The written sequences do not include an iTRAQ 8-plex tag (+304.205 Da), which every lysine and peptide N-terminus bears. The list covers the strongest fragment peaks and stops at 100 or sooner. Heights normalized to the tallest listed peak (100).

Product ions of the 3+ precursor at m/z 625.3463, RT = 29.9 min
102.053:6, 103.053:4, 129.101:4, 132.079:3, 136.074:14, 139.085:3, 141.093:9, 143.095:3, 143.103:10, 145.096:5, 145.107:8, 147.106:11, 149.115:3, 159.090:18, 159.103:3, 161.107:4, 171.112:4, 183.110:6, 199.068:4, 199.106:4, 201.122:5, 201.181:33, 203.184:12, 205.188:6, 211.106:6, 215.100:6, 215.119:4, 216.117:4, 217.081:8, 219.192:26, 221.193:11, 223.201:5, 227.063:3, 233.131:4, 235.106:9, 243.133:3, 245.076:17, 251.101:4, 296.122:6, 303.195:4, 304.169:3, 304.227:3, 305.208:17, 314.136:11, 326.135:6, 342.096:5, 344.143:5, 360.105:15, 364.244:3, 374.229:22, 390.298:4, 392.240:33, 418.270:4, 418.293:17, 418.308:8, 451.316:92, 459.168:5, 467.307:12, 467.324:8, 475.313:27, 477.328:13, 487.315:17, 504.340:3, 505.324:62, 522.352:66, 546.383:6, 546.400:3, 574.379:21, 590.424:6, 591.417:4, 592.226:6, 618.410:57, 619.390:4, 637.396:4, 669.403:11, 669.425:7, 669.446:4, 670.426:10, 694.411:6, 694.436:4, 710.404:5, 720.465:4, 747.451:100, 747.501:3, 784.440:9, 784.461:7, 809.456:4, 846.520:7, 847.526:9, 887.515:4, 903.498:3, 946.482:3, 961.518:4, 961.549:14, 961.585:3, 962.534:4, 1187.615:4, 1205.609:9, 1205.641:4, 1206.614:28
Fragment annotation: 451.316: y1; 522.352: y2; 669.425: y3; 784.461: y4; 392.240: b1; 505.324: b2; 618.410: b3; 747.451: b4; 846.520: b5; 961.549: b6; 1205.609: b8; 504.340: y2-H2O; 487.315: b2-H2O; 1187.615: b8-H2O; 364.244: a1; 477.328: a2; 590.424: a3; 215.100: internal VD; 217.081: internal DE-CO; 227.063: internal DE-H2O; 243.133: internal IE; 245.076: internal DE; 326.135: internal EVD-H2O; 344.143: internal EVD; 360.105: internal DED; 459.168: internal VDED; 102.053: imm E; 305.208: whole tag
Assignment: SLIEVDEDFAK
Confidence: near certain, 99%
Chemical formula: C70[13C]14H136N18[15N]2O27; Theoretical neutral mass: 1873.0294 Da; Precursor mass error: -6.6 ppm; Intensity explained: 52%; Bonds covered: 10 of 10; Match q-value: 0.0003; Organism: Thermococcus eurythermalis; Order taken from the database: none

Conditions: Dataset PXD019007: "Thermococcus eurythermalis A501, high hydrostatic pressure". Organism(s): Thermococcus eurythermalis. Sample details: strain: A501; material: cells; medium: Thermococcales rich medium; genome: CP008887-CP008888. Digestion enzyme: trypsin. Instrument used: TripleTOF 5600.